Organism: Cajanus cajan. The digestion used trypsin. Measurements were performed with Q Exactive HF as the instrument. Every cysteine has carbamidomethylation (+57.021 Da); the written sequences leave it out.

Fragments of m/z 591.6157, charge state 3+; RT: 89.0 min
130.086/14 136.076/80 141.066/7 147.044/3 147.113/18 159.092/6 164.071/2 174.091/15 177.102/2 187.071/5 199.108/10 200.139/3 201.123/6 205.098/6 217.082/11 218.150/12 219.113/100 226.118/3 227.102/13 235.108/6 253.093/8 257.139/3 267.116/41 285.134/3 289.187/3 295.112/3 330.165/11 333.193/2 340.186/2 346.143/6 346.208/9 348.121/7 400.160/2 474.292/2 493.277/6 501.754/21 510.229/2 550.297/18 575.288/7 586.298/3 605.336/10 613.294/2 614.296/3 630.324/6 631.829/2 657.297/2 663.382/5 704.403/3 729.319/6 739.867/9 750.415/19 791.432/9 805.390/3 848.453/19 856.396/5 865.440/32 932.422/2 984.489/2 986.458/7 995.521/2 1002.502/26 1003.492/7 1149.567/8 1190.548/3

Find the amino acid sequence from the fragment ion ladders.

With m/z 591.6157 and charge 3+, the precursor has a neutral mass of 1771.825 Da.

y series | from C-terminus | start H2O + H+ (19.018):
y1 147.113: +128.095 = K
y2 218.150: +71.037 = A
y3 289.187: +71.037 = A
y4 346.208: +57.021 = G
y5 493.277: +147.069 = F
y6 550.297: +57.020 = G
y7 663.382: +113.085 = L/I
y8 750.415: +87.033 = S
y9 865.440: +115.025 = D
y10 1002.502: +137.062 = H
y11 1149.567: +147.065 = F
Final y -> MH+: 623.27 = unidentified residues

These steps get as far as [623.27]FHDSLGFGAAK, leaving the gaps open. L stands for leucine or isoleucine, which have the same mass.

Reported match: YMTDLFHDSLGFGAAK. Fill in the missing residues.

623.27: YMTDL, 623.262 by calculation
Whole peptide: calculated 1771.824 Da, measured 1771.825.

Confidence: 0.99
Identified fragments: 147.11 y1, 218.15 y2, 289.19 y3, 346.21 y4, 493.28 y5, 550.30 y6, 663.38 y7, 750.42 y8, 865.44 y9, 1002.50 y10, 501.75 y10++, 1149.57 y11, 575.29 y11++, 631.83 y12++, 739.87 y14++, 805.39 y15++, 295.11 b2, 130.09 y1-NH3, 200.14 y2-H2O, 201.12 y2-NH3, 984.49 y10-H2O, 267.12 a2, 177.10 int. GF-CO, 205.10 int. GF, 217.08 int. TD, 253.09 int. HD, 257.14 int. FH-CO, 285.13 int. FH, 330.17 int. TDL, 348.12 int. MTD, 400.16 int. FHD, 136.08 immonium Y
Another precursor seems to contribute: ADFGSVMDVLK/2 at m/z 591.30, with 187.07 b2, 474.29 y4, 605.34 y5, 704.40 y6, 791.43 y7, 848.45 y8, 995.52 y9